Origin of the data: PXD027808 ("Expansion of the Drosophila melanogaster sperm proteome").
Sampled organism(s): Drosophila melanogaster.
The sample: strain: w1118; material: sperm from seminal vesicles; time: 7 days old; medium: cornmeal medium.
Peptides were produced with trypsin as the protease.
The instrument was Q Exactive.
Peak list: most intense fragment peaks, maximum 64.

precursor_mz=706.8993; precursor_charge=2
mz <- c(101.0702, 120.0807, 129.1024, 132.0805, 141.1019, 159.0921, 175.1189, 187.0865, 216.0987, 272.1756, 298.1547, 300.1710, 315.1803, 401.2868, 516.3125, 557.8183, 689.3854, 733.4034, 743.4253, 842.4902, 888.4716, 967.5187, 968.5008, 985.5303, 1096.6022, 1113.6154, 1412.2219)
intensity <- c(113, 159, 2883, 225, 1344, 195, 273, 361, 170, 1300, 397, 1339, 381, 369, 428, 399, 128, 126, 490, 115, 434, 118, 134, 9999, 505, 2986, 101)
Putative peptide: LWKPGTVDDIIR [confident]
Calculated mass: 1411.7823 Da
Share of listed intensity explained: 72%
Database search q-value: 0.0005
Protein match: MIP05510p (CG12973, Q9VP43)
Protein positions: 553-564
Organism: Drosophila melanogaster
Residues whose order the peaks leave open: L1-W2, G5-D8
Peak labels: 159.0921 is W immonium; 175.1189 is y1; 272.1756 is a2; 300.1710 is b2; 315.1803 is int(WK); 401.2868 is y3; 516.3125 is y4; 888.4716 is y8; 967.5187 is y9-H2O; 968.5008 is y9-NH3; 985.5303 is y9; 1096.6022 is y10-NH3; 1113.6154 is y10